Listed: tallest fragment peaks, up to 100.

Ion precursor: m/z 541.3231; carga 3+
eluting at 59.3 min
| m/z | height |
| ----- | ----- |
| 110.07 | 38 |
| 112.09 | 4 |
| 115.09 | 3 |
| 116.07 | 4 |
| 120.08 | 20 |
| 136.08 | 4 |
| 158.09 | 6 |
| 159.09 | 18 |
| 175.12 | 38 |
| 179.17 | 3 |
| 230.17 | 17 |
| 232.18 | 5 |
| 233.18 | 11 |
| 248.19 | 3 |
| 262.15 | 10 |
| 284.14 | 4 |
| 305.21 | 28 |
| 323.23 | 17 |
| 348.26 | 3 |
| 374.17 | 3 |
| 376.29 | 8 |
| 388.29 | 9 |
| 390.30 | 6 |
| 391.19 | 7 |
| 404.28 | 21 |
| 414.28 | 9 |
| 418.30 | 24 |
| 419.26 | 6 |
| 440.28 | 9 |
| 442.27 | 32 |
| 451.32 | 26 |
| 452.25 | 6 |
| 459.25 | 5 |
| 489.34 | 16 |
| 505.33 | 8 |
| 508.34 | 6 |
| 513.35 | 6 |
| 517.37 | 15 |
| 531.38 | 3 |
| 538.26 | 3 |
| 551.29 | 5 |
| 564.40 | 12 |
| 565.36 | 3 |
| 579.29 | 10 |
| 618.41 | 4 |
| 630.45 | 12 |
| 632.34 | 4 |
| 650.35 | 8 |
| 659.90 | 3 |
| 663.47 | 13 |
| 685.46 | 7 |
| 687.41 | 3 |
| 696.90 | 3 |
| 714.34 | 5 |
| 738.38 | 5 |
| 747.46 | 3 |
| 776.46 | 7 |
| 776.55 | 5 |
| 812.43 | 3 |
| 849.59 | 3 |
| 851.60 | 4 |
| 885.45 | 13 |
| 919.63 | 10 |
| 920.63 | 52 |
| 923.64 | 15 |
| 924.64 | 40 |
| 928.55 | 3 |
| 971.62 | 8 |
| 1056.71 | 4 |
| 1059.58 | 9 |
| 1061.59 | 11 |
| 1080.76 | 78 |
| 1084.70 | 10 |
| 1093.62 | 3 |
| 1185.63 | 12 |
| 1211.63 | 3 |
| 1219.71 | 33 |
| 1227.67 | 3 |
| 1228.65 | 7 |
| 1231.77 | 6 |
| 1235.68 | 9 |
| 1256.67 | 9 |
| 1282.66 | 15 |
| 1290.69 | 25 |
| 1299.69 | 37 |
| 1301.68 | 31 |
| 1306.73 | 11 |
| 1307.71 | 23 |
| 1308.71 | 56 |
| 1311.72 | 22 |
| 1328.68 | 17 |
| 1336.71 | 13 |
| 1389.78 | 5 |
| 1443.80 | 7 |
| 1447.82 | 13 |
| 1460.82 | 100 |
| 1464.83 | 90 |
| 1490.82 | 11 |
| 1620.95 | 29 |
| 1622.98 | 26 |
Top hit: (+304.21)-K(+304.21)FSLFSER - very likely, 90%
Modified residues: a TMTpro tag on the N-terminus and a TMTpro tag on K1
Formula: C63[13C]14H122N14[15N]4O19
Calculated mass: 1620.9485 Da
Precursor error: -0.6 ppm
Bond coverage: 7 of 7
Species: Rattus norvegicus
Order not shown by the fragments: none
Marked peaks: [(112.09, "immonium R-NH3"), (120.08, "immonium F"), (158.09, "y1-NH3"), (175.12, "y1"), (305.21, "whole tag"), (374.17, "y3-NH3"), (391.19, "y3"), (538.26, "y4"), (659.90, "b6^2"), (738.38, "y6"), (885.45, "y7"), (971.62, "b3"), (1056.71, "a4"), (1084.70, "b4"), (1231.77, "b5")]

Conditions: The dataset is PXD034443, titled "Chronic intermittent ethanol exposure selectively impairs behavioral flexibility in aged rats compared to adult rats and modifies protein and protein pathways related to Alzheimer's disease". The origin of the sample is Rattus norvegicus. The digest was prepared with trypsin. Data were collected on Q Exactive HF.